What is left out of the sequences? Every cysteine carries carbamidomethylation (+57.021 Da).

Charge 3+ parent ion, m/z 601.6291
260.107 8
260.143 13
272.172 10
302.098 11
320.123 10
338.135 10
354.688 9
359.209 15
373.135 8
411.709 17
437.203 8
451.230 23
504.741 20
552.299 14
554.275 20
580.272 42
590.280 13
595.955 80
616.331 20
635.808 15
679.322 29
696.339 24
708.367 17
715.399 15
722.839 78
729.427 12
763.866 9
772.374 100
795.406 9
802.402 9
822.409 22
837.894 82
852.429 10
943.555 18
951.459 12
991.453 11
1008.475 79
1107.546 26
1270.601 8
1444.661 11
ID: KMVSSYVGENKEFER [0.99]
PTMs: none; Chemical formula: C78H123N21O26S; Share of listed intensity explained: 85%; Bond coverage: 12 of 14; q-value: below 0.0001; Taxon: Myxococcus xanthus; Residues whose order the peaks leave open: F13-R15
Matched peaks:
260.107 8 unknown
260.143 13 b2
272.172 10 unknown
302.098 11 unknown
320.123 10 int(SSY-H2O)
338.135 10 int(SSY)
354.688 9 y5^2
359.209 15 b3
373.135 8 unknown
411.709 17 y6^2
437.203 8 int(VSSY)
451.230 23 y3
504.741 20 y8^2
552.299 14 unknown
554.275 20 y9^2
580.272 42 y4
590.280 13 unknown
595.955 80 p-NH3^3
616.331 20 unknown
635.808 15 y10^2
679.322 29 y11^2
696.339 24 b6
708.367 17 y5
715.399 15 unknown
722.839 78 y12^2
729.427 12 unknown
763.866 9 y13-NH3^2
772.374 100 y13^2
795.406 9 b7
802.402 9 unknown
822.409 22 y6
837.894 82 y14^2
852.429 10 b8
943.555 18 unknown
951.459 12 y7
991.453 11 y8-NH3
1008.475 79 y8
1107.546 26 y9
1270.601 8 y10
1444.661 11 y12

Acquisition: Species sampled: Myxococcus xanthus DK 1622. The study asks how the phosphorylated single-domain response regulator EpsW activates exopolysaccharide biosynthesis in Myxococcus xanthus. It compares whole-cell proteomes of an epsW deletion mutant and wild type, and uses MiniTurbo proximity labelling (mTurbo-EpsW versus an sfGFP-mTurbo control) in wild type, difE and difD difG mutant backgrounds to find EpsW interaction partners. Conditions of this sample: strain: DK1622 background; material: cells. The protein sample was treated with trypsin for digestion. Mass spectrometer Orbitrap Exploris 480, fragmentation HCD.